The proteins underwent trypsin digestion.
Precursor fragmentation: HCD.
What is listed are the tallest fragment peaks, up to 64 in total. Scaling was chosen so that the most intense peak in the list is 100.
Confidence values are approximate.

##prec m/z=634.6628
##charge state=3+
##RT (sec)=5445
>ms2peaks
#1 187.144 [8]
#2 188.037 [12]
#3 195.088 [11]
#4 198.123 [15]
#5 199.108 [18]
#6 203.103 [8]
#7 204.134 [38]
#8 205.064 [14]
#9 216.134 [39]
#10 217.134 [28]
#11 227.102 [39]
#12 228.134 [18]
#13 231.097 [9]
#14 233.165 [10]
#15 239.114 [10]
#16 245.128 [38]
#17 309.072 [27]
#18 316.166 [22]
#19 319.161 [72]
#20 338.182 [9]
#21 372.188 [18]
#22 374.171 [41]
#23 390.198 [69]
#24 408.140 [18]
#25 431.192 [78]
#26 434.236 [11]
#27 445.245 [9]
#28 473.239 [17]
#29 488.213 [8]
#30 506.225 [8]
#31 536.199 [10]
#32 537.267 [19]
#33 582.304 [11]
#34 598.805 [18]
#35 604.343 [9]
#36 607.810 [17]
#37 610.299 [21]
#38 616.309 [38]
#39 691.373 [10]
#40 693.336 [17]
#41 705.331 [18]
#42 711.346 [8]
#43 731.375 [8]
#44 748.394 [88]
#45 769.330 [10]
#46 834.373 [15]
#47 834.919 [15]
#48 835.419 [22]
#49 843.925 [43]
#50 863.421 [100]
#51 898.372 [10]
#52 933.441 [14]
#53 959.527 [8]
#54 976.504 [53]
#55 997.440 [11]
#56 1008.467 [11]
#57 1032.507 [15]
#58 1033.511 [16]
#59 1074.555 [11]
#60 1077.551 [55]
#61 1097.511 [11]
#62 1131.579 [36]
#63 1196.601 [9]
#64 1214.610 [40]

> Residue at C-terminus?
R, arginine.

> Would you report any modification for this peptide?
The answer is yes: deamidation on N10.

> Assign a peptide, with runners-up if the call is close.
SKPEFVHTLN[Deamidated]GSGLATSR
Probability: 99%
Other possibilities: none found

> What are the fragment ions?
863.421  y9
748.394  y8
1077.551  y11
976.504  y10
843.925  y16(2+)
374.171  int. PEF
1214.610  y12
216.134  b2
835.419  y16-17(2+)
610.299  int. PEFVH
598.805  y12-18(2+)
199.108  b2-17
473.239  int. PEFV
607.810  y12(2+)
834.919  y16-18(2+)
198.123  b2-18
434.236  y4
691.373  y7
338.182  int. VHT
1196.601  y12-18
604.343  y6
711.346  int. PEFVHT

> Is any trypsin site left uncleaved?
Missed cleavages: none.

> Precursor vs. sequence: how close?
The error is +1.2 ppm relative to the theoretical m/z of 634.6620.